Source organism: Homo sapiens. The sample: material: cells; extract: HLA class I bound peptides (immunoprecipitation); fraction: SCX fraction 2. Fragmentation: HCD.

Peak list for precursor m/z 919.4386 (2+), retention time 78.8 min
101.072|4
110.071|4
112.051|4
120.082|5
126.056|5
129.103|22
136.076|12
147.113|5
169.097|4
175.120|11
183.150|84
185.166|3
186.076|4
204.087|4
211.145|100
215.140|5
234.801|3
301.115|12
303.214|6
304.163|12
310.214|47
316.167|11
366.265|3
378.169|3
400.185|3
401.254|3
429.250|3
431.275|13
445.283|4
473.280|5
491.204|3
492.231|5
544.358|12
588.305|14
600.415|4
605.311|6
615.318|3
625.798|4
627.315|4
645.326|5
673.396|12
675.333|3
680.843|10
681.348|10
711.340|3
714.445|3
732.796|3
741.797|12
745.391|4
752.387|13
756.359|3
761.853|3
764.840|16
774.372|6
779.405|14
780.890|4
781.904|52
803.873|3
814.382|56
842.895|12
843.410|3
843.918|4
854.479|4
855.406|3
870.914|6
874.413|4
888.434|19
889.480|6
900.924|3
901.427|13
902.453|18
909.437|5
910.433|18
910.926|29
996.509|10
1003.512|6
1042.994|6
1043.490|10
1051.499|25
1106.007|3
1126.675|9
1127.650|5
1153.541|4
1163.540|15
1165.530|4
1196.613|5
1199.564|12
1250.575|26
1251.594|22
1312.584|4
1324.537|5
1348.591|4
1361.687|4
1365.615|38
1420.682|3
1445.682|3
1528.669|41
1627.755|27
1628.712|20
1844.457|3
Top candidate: PIVYDSC[+57.0215]NSEEIQRK - confident
Modifications: carbamidomethylation on C7
Molecular formula: C77H124N22O28S
Share of listed intensity explained: 55%
Protein: Nesprin-1 (SYNE1, Q8NF91)
Position in protein: 7911-7925
Observed mass: 1836.863 Da
Order taken from the database: S9-E10
Fragment matches:
b2 211.145
a2 183.150
y13^2 814.382
b3 310.214
y12 1528.669
y11 1365.615
p-17^2 910.926
y13 1627.755
y10 1250.575
y1-18 129.103
p-18^2 910.433
y12^2 764.840
y9 1163.540
b5 588.305
y3 431.275
y4 544.358
y5 673.396
Y immonium 136.076
y8 1003.512
y14^2 870.914
y2 303.214
y7 889.480
b4 473.280
y1 147.113
y10^2 625.798
Q immonium 101.072
y11-17 1348.591
a4 445.283
int VYD 378.169
b6 675.333